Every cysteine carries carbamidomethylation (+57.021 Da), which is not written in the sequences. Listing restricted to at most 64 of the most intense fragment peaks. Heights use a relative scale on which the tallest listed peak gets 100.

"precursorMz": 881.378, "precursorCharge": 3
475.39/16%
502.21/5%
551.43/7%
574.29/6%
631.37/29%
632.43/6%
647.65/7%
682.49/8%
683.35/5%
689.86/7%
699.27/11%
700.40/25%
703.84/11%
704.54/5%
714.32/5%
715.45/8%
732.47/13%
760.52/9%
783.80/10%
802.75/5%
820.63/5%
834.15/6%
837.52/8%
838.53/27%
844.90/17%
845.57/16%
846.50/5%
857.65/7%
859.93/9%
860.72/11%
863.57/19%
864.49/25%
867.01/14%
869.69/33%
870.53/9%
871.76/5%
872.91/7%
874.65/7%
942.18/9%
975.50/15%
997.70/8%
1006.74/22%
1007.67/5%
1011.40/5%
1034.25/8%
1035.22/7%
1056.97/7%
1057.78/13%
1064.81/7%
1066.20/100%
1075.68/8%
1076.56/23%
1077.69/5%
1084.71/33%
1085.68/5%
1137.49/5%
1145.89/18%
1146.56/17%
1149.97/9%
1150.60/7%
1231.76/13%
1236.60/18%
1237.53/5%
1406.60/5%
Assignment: FGFCPM[Oxidation]AAHEEICTTNEGVMYR[Label:13C(6)] (confidence 98%)
Modified residues: oxidation on M6 and a heavy SILAC label on R22 | Theoretical neutral mass: 2641.1165 Da | Bonds covered: 12 of 21 | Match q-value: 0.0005 | Source protein: Fibronectin (Fn1, P11276) | Residues: 458-479 | Species: Mus musculus | Observed mass: 2641.112 Da | Residues the ladder does not order: F1-F3, P5-A8, H9-I12, T15-N16
Peak assignments:
475.39/16% y3
502.21/5% unknown
551.43/7% unknown
574.29/6% y4
631.37/29% y5
632.43/6% y5 iso1
647.65/7% unknown
682.49/8% unknown
683.35/5% unknown
689.86/7% unknown
699.27/11% unknown
700.40/25% unknown
703.84/11% b12(2+)
704.54/5% unknown
714.32/5% unknown
715.45/8% unknown
732.47/13% unknown
760.52/9% y6
783.80/10% b13(2+)
802.75/5% unknown
820.63/5% unknown
834.15/6% unknown
837.52/8% unknown
838.53/27% unknown
844.90/17% unknown
845.57/16% unknown
846.50/5% unknown
857.65/7% unknown
859.93/9% unknown
860.72/11% unknown
863.57/19% unknown
864.49/25% unknown
867.01/14% unknown
869.69/33% unknown
870.53/9% unknown
871.76/5% unknown
872.91/7% y14(2+)
874.65/7% unknown
942.18/9% b16(2+)
975.50/15% y8
997.70/8% unknown
1006.74/22% b17(2+)
1007.67/5% unknown
1011.40/5% unknown
1034.25/8% unknown
1035.22/7% unknown
1056.97/7% y18-18(2+)
1057.78/13% unknown
1064.81/7% unknown
1066.20/100% y18(2+)
1075.68/8% unknown
1076.56/23% y9
1077.69/5% y9 iso1
1084.71/33% b19(2+)
1085.68/5% unknown
1137.49/5% unknown
1145.89/18% y19(2+)
1146.56/17% unknown
1149.97/9% b20(2+)
1150.60/7% unknown
1231.76/13% b21(2+)
1236.60/18% y10
1237.53/5% y10 iso1
1406.60/5% b12

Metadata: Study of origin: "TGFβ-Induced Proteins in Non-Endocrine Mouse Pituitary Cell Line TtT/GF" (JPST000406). Sample species: Mus musculus. Conditions of this sample: strain: TtT/GF; material: cultured cells; silac mix: vehicle (light) and TGFβ (heavy); fraction: fraction 5. For digestion, trypsin was used. Instrument = LTQ Orbitrap. Low-resolution MS/MS; allow 0.5 m/z on fragment masses.